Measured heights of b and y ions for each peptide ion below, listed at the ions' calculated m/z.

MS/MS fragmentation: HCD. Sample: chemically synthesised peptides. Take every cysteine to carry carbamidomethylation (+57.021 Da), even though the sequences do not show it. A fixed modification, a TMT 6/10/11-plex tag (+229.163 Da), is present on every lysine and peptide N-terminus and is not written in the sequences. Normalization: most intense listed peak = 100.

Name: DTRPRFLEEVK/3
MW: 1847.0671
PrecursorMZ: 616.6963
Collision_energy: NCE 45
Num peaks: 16
301.677 6 b3++
345.197 77 b1
376.276 100 y1
428.254 6 b5++
446.245 7 b2
475.344 22 y2
501.788 4 b6++
602.346 6 b3
604.387 15 y3
622.851 4 b8++
623.871 14 y8++
687.372 6 b9++
701.922 4 y9++
733.429 15 y4
752.446 10 y10++
993.582 6 y6

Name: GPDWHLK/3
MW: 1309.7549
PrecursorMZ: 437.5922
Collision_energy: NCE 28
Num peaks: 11
287.192 2 b1
313.713 42 y3++
376.276 47 y1
406.753 78 y4++
411.708 35 b5++
468.250 7 b6++
489.360 83 y2
499.271 100 b3
626.419 6 y3
685.351 20 b4
822.410 1 b5

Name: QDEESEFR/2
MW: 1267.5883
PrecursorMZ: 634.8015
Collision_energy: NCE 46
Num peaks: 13
175.119 98 y1
322.187 100 y2
358.229 29 b1
451.230 5 y3
473.256 75 b2
538.262 28 y4
602.298 45 b3
667.305 16 y5
731.341 47 b4
796.347 33 y6
818.373 25 b5
911.374 8 y7
947.416 10 b6

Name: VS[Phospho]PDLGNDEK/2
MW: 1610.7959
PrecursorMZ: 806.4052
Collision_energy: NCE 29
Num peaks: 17
329.239 49 b1
376.276 41 y1
496.237 42 b2
505.318 87 y2
558.790 3 y8++
593.290 2 b3
620.345 10 y3
708.317 30 b4
734.388 15 y4
791.410 36 y5
821.401 9 b5
904.494 63 y6
1019.521 5 y7
1107.492 10 b8
1116.573 100 y8
1236.535 3 b9
1283.572 2 y9

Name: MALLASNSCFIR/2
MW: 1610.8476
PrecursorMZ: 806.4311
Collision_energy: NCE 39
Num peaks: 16
175.119 88 y1
288.203 13 y2
361.211 100 b1
432.248 94 b2
545.332 98 b3
658.416 73 b4
682.334 14 y5
729.453 54 b5
816.485 21 b6
883.409 19 y7
930.528 20 b7
954.446 48 y8
1017.560 13 b8
1067.530 54 y9
1180.614 28 y10
1251.651 52 y11